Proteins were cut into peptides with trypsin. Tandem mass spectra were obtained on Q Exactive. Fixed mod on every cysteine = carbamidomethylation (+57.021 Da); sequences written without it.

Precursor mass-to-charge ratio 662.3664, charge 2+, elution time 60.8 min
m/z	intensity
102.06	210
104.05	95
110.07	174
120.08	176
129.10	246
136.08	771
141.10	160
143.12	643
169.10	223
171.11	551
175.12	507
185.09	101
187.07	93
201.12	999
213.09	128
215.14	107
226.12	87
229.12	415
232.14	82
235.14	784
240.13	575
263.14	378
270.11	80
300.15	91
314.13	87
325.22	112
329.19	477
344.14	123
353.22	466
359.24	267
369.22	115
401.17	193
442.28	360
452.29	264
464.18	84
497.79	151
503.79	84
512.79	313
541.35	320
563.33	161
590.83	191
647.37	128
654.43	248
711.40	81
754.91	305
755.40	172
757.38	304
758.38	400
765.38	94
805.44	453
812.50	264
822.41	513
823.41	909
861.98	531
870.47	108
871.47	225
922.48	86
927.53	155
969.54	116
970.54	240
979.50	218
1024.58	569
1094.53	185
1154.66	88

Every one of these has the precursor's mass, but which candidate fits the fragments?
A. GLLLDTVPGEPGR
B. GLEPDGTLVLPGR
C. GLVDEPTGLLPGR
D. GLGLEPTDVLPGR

B (GLEPDGTLVLPGR). Count the b and y ions that match: 4 for A, 12 for B, 5 for C and 6 for D.

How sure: 99%
Fragment ions: 102.06 (imm E), 143.12 (a2), 171.11 (b2), 175.12 (y1), 232.14 (y2), 270.11 (int. PDG), 300.15 (b3), 329.19 (y3), 442.28 (y4), 503.79 (y10-18^2), 512.79 (y10^2), 541.35 (y5), 654.43 (y6), 765.38 (b8-18), 812.50 (y8), 927.53 (y9), 1024.58 (y10)